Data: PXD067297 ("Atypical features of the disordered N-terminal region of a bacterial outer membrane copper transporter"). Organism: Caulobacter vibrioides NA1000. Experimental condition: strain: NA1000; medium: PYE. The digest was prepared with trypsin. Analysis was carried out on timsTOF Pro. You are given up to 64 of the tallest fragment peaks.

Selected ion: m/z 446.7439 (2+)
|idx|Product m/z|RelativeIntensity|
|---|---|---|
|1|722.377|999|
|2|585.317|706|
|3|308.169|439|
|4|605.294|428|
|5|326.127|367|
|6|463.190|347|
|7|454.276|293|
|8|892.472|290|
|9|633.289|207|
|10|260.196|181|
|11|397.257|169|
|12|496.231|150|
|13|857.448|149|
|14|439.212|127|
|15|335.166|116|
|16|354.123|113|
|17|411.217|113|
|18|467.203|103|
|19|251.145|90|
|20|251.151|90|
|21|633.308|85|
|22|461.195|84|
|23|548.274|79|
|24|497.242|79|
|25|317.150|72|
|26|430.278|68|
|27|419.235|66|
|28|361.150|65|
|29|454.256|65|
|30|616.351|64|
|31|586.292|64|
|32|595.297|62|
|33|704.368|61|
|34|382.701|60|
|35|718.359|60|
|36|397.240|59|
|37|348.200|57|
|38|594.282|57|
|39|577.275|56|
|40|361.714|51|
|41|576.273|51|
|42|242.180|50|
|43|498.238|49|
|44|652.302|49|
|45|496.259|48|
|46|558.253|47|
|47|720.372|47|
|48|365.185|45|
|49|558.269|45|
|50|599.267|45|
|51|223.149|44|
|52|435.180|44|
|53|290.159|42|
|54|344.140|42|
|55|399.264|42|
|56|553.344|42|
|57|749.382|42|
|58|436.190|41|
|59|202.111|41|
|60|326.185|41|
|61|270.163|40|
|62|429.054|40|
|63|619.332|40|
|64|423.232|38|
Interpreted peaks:
ion	m/z
y2 +LK	260.196
y3 +H	397.257
y4 +G	454.276
y5 +M	585.317
y6 +H	722.377
b3 +GIH	308.169
b4 +M	439.212
b5 +G	496.231
b6 +H	633.289
b6^2	317.150
b3-18	290.159
a4	411.217
a6	605.294
internal IH	251.151
internal HMG	326.127
internal HMGH	463.190
Sequence: GIHMGHLK
Reliability: confident
Mods: none; Formula: C39H65N13O9S; Explained intensity: 60%; Taxon: Caulobacter vibrioides; Observed mass: 891.473 Da; Residues whose order the peaks leave open: G1-I2, L7-K8